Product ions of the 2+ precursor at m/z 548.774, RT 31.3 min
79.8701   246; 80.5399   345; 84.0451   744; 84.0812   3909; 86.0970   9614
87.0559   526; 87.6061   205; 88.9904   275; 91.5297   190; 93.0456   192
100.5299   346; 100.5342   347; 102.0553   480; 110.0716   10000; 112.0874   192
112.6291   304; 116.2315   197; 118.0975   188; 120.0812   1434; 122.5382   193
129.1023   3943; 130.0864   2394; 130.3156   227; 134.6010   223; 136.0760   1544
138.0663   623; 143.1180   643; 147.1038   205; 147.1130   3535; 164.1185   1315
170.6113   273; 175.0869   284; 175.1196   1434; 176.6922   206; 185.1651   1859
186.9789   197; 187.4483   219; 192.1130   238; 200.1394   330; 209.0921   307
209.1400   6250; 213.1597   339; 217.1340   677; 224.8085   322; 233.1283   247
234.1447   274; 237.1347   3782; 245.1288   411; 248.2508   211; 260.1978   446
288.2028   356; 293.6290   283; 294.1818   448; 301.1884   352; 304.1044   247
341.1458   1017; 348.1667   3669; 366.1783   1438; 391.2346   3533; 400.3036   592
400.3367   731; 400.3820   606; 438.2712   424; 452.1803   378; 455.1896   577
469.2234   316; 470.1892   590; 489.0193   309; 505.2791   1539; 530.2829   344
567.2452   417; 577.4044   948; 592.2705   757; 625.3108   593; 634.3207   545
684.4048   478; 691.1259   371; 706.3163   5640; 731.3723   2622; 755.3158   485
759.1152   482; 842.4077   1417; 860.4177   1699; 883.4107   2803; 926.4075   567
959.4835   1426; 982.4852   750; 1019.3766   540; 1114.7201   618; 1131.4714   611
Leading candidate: HVEPENPFK, 0.99
Modified residues: none | Calculated monoisotopic mass: 1095.5349 Da | Matched intensity: 62% | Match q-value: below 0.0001
Annotated peaks:
m/z 84.0451: E-H2O immonium
m/z 84.0812: K-NH3 immonium
m/z 87.0559: N immonium
m/z 102.0553: E immonium
m/z 110.0716: H immonium
m/z 120.0812: F immonium
m/z 129.1023: y1-H2O
m/z 130.0864: y1-NH3
m/z 147.1130: y1
m/z 209.1400: a2
m/z 217.1340: internal PF-CO
m/z 237.1347: b2
m/z 245.1288: internal PF
m/z 294.1818: y2
m/z 341.1458: internal PEN
m/z 348.1667: b3-H2O
m/z 366.1783: b3
m/z 391.2346: y3
m/z 470.1892: internal EPEN
m/z 505.2791: y4
m/z 592.2705: b5
m/z 634.3207: y5
m/z 706.3163: b6
m/z 731.3723: y6
m/z 842.4077: y7-H2O
m/z 860.4177: y7
m/z 959.4835: y8

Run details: Species: Schistosoma mansoni. Conditions of this sample: material: esophageal fragment; time: adult, 45 days after mouse infection. The enzyme used for digestion was trypsin.